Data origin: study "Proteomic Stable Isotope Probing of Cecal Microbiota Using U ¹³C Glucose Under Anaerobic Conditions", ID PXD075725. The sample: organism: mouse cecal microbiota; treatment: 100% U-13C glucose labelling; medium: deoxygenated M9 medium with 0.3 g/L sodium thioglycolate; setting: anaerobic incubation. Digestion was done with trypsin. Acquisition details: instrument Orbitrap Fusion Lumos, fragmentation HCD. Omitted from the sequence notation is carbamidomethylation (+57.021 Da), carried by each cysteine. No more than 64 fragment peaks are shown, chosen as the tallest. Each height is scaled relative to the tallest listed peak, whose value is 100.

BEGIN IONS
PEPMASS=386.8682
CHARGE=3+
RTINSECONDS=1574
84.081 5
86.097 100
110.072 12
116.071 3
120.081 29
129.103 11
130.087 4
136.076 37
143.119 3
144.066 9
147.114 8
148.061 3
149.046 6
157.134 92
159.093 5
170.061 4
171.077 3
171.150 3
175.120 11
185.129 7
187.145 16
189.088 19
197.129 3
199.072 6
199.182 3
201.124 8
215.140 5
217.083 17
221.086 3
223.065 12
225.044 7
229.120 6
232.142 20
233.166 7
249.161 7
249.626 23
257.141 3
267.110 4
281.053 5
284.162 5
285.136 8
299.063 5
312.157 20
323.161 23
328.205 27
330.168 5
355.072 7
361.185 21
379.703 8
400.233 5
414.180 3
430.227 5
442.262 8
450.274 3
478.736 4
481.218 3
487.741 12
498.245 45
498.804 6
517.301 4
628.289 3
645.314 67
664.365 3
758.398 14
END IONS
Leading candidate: AIDTIFHEGR
Confidence in the match: 0.99
Modified residues: none
Precursor error: -0.1 ppm
Precursor neutral mass: 1157.583 Da
Ion assignments: 175.120: y1, 232.142: y2, 361.185: y3, 498.245: y4, 249.626: y4++, 645.314: y5, 323.161: y5++, 758.398: y6, 379.703: y6++, 430.227: y7++, 487.741: y8++, 185.129: b2, 481.218: y4-NH3, 628.289: y5-NH3, 478.736: y8-H2O++, 157.134: a2, 187.145: internal-TI-CO, 189.088: internal-DT-CO, 197.129: internal-TI-H2O, 199.072: internal-DT-H2O, 201.124: internal-ID-CO, 215.140: internal-TI, 217.083: internal-DT, 229.120: internal-ID, 257.141: internal-FH-CO, 267.110: internal-HE, 285.136: internal-FH, 312.157: internal-IDT-H2O, 330.168: internal-IDT, 414.180: internal-FHE, 86.097: immonium L/I, 110.072: immonium H, 120.081: immonium F